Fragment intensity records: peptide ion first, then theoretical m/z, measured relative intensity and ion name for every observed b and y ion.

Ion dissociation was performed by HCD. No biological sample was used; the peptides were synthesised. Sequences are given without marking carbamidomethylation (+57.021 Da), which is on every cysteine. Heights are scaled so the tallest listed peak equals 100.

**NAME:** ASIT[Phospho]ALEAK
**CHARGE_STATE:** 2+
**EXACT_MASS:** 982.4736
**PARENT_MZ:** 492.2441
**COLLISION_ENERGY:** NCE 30
147.113 = 64 y1 / 159.076 = 52 b2 / 218.150 = 100 y2 / 347.193 = 37 y3 / 413.210 = 50 y7++
456.726 = 27 y8++ / 460.277 = 66 y4 / 531.314 = 87 y5 / 712.328 = 63 y6 / 825.412 = 21 y7
912.444 = 18 y8

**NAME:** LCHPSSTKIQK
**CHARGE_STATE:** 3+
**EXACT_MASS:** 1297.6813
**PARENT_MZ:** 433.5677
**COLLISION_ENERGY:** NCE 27
147.113 = 10 y1 / 258.679 = 2 y4++ / 274.122 = 26 b2 / 275.171 = 7 y2 / 298.136 = 5 b5++
309.203 = 3 y5++ / 352.719 = 3 y6++ / 388.255 = 13 y3 / 411.181 = 29 b3 / 444.761 = 85 y8++
456.224 = 2 b8++ / 512.766 = 2 b9++ / 513.291 = 100 y9++ / 516.350 = 7 y4 / 576.795 = 4 b10++
593.306 = 92 y10++ / 595.266 = 2 b5 / 617.398 = 5 y5 / 682.298 = 2 b6 / 704.430 = 13 y6
783.345 = 2 b7 / 791.462 = 17 y7 / 888.515 = 51 y8 / 911.440 = 3 b8

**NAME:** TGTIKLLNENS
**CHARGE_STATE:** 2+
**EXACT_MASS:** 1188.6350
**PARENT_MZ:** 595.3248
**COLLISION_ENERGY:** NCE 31
106.050 = 18 y1 / 159.076 = 80 b2 / 220.093 = 92 y2 / 260.124 = 85 b3 / 349.135 = 10 y3
373.208 = 30 b4 / 463.178 = 24 y4 / 485.782 = 33 b9++ / 501.303 = 22 b5 / 576.262 = 7 y5
614.387 = 62 b6 / 689.346 = 8 y6 / 727.471 = 100 b7 / 817.441 = 45 y7 / 841.514 = 67 b8
930.525 = 25 y8 / 970.557 = 100 b9 / 1031.573 = 11 y9

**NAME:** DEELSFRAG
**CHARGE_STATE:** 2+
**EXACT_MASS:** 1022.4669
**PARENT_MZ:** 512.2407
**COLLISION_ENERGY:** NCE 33
147.076 = 3 y2 / 245.077 = 86 b2 / 269.143 = 4 y5++ / 303.178 = 11 y3 / 325.685 = 1 y6++
374.119 = 42 b3 / 450.246 = 24 y4 / 487.203 = 2 b4 / 537.278 = 100 y5 / 650.362 = 60 y6
779.405 = 48 y7 / 877.405 = 1 b7

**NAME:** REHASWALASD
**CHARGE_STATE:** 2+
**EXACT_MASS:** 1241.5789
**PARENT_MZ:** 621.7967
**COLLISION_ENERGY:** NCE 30
134.045 = 3 y1 / 221.077 = 29 y2 / 292.114 = 10 y3 / 384.183 = 17 b6++ / 405.198 = 3 y4
419.701 = 100 b7++ / 423.210 = 3 b3 / 476.235 = 50 y5 / 494.247 = 5 b4 / 511.762 = 29 b9++
555.278 = 7 b10++ / 581.279 = 6 b5 / 767.358 = 9 b6 / 838.395 = 42 b7 / 951.480 = 23 b8
1022.517 = 17 b9

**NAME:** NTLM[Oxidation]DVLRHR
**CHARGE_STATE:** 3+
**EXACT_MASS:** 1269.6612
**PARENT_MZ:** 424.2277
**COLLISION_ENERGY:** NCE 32
175.119 = 87 y1 / 216.098 = 17 b2 / 234.643 = 3 y3++ / 291.185 = 7 y4++ / 312.178 = 14 y2
340.719 = 87 y5++ / 398.233 = 51 y6++ / 471.751 = 100 y7++ / 528.293 = 67 y8++ / 578.816 = 19 y9++
581.363 = 3 y4 / 795.458 = 4 y6

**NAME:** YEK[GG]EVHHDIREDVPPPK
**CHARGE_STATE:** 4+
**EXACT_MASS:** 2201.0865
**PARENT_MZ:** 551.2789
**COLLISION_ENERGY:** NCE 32
147.113 = 13 y1 / 171.113 = 3 y3++ / 244.166 = 31 y2 / 293.113 = 15 b2 / 341.218 = 34 y3
434.898 = 9 y11+++ / 438.271 = 27 y4 / 513.607 = 13 y13+++ / 525.801 = 74 y9++ / 535.251 = 7 b3
537.340 = 4 y5 / 555.925 = 63 b12+++ / 576.757 = 8 b8++ / 583.314 = 13 y10++ / 588.948 = 100 b13+++
621.299 = 14 b14+++ / 637.334 = 37 y15+++ / 651.844 = 28 y11++ / 664.294 = 8 b4 / 680.348 = 16 y16+++
720.373 = 12 y12++ / 769.907 = 10 y13++ / 833.384 = 21 b12++ / 882.919 = 35 b13++ / 900.421 = 6 b6

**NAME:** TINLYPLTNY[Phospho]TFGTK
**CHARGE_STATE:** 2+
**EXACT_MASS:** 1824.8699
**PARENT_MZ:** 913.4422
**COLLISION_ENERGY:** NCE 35
147.113 = 4 y1 / 215.139 = 38 b2 / 305.182 = 17 y3 / 329.182 = 100 b3 / 442.266 = 16 b4
452.250 = 13 y4 / 553.298 = 16 y5 / 611.281 = 7 y10++ / 796.328 = 12 y6 / 910.371 = 13 y7
1011.418 = 22 y8 / 1124.502 = 11 y9 / 1221.555 = 69 y10 / 1384.618 = 10 y11

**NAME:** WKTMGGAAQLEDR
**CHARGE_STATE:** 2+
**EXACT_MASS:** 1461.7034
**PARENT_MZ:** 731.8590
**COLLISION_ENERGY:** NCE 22
175.119 = 1 y1 / 315.182 = 2 b2 / 731.368 = 61 y6 / 732.350 = 100 b7 / 916.448 = 2 y9
1047.489 = 2 y10 / 1148.536 = 7 y11